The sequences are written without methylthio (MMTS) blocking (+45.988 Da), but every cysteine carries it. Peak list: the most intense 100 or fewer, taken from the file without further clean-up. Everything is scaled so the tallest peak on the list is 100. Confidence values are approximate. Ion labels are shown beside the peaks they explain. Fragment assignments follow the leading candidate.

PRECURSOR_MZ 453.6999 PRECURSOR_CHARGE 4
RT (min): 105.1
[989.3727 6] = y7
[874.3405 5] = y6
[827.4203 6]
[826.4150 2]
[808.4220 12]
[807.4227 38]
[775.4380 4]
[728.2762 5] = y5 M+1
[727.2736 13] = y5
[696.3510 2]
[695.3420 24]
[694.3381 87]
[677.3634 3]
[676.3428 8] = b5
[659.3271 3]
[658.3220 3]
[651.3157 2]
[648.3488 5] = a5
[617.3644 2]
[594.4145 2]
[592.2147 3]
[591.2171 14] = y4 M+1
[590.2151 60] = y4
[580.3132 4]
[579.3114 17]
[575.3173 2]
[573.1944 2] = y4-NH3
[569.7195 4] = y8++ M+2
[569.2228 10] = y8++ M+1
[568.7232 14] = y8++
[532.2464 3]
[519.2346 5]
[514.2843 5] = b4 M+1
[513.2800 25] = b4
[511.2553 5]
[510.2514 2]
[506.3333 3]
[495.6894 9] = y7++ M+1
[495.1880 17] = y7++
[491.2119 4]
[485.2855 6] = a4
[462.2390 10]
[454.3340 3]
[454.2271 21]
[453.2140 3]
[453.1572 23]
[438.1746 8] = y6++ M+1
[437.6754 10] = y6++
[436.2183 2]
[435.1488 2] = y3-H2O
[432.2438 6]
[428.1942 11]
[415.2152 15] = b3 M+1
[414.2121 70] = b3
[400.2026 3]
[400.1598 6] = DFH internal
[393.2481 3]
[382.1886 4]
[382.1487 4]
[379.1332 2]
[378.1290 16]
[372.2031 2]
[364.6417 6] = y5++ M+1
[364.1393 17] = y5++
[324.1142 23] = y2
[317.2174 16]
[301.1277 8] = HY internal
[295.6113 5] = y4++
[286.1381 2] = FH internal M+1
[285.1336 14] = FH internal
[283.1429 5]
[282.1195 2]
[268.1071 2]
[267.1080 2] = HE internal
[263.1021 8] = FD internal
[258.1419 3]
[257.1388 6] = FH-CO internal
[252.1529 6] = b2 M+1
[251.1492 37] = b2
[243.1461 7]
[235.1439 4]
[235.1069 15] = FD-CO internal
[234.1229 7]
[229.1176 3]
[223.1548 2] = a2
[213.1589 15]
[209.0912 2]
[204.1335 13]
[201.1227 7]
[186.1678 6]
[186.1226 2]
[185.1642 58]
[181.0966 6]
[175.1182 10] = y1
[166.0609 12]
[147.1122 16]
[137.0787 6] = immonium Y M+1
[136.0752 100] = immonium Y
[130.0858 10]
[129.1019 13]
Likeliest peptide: IHYVYFDFHHECR
Confidence: 99%
Could also be: nothing close
Modifications: only the fixed ones; Molecular formula: C84H110N22O20S2; Theoretical neutral mass: 1810.7708 Da; Matched intensity: 51%; Backbone bonds with an ion: 10 of 12; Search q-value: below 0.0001; Source protein: Phosphatidylinositol-3-phosphatase SAC1 (SAC1, P32368); Protein positions: 330-342; Organism: Saccharomyces cerevisiae; Observed mass: 1810.770 Da; Order not fixed by the main ion series: I1-H2, H10-E11
Likely also present: VLDFDLGK (2+, m/z 453.75): 147.11 y1 | 204.13 y2 | 213.16 b2 | 317.22 y3 | 432.24 y4 | 579.31 y5 | 694.34 y6 | 807.42 y7

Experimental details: organism=Saccharomyces cerevisiae. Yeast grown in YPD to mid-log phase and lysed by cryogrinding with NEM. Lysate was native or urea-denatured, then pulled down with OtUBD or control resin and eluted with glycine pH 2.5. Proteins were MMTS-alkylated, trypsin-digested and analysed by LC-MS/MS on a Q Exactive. Recorded for this sample: material: whole cell lysate, affinity pulldown eluate; medium: YPD; time: mid-exponential phase. The proteins were cleaved with trypsin. The data come from Q Exactive.